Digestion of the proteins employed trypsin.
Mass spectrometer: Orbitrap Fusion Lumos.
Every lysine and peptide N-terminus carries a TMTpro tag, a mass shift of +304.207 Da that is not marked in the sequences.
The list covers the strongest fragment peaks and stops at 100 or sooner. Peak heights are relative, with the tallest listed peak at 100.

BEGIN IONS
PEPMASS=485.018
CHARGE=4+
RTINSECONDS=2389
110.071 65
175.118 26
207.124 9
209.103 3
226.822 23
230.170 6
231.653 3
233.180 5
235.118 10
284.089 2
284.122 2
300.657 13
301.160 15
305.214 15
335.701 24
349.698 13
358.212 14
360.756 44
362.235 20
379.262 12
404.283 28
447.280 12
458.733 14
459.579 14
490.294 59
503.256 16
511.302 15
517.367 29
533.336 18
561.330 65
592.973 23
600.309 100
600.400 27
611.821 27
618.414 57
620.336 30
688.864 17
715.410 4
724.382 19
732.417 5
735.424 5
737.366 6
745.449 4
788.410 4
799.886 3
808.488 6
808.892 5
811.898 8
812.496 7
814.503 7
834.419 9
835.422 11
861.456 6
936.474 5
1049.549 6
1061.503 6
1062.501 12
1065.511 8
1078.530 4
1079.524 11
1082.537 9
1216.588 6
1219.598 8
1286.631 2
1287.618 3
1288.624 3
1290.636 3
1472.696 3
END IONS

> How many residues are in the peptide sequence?
Length: 11 residues.

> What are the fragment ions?
110.071	immonium H
175.118	y1
209.103	int. AH
305.214	cleaved tag
349.698	b4++
360.756	y3++
362.235	b1
458.733	b5++
459.579	y8+++
490.294	b2
511.302	y6++
533.336	a3
561.330	b3
611.821	y7-NH3++
620.336	y7++
688.864	y8++
724.382	y9++
788.410	y10++

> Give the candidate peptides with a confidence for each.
{"GQAHW[Dioxidation]EGDIKR": 0.90}

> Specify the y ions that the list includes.
y1, y3, y6, y7, y8, y9 and y10.